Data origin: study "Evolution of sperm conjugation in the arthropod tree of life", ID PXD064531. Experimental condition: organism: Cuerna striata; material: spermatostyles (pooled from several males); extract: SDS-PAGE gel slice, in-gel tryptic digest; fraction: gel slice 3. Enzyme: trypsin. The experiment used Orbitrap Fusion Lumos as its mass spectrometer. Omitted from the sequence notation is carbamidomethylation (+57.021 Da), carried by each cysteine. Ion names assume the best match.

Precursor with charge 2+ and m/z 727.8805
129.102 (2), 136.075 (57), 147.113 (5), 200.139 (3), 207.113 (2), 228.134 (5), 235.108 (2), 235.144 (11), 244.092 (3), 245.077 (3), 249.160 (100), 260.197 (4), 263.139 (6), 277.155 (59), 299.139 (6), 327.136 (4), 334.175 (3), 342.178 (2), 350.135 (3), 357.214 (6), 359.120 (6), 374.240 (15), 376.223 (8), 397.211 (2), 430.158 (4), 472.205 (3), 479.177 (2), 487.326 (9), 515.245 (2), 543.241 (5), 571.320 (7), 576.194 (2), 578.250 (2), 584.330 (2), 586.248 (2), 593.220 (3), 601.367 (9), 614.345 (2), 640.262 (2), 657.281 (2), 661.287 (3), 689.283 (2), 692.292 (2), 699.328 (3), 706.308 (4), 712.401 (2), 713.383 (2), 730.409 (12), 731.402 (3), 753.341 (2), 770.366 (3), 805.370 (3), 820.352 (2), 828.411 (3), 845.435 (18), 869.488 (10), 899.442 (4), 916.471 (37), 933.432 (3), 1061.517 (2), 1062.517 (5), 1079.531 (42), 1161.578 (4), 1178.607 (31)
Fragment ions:
  147.113 y(1) +K
  260.197 y(2) +L
  374.240 y(3) +N
  487.326 y(4) +L
  601.367 y(5) +N
  730.409 y(6) +E
  845.435 y(7) +D
  916.471 y(8) +A
  1079.531 y(9) +Y
  1178.607 y(10) +V
  277.155 b(2) +YI
  376.223 b(3) +V
  129.102 y(1)-18
  357.214 y(3)-17
  712.401 y(6)-18
  713.383 y(6)-17
  828.411 y(7)-17
  899.442 y(8)-17
  1061.517 y(9)-18
  1062.517 y(9)-17
  1161.578 y(10)-17
  249.160 a(2)
  200.139 int(NL-28)
  207.113 int(YA-28)
  228.134 int(NL)
  235.108 int(YA)
  235.144 int(VY-28)
  244.092 int(EN)
  245.077 int(DE)
  263.139 int(VY)
  334.175 int(VYA)
  342.178 int(NLN)
  350.135 int(YAD)
  359.120 int(DEN)
  430.158 int(ADEN)
  472.205 int(DENL)
  479.177 int(YADE)
  136.075 Imm-Y
Best candidate: YIVYADENLNLK [firm]
Bonds covered: 10 of 11 | Observed mass: 1453.746 Da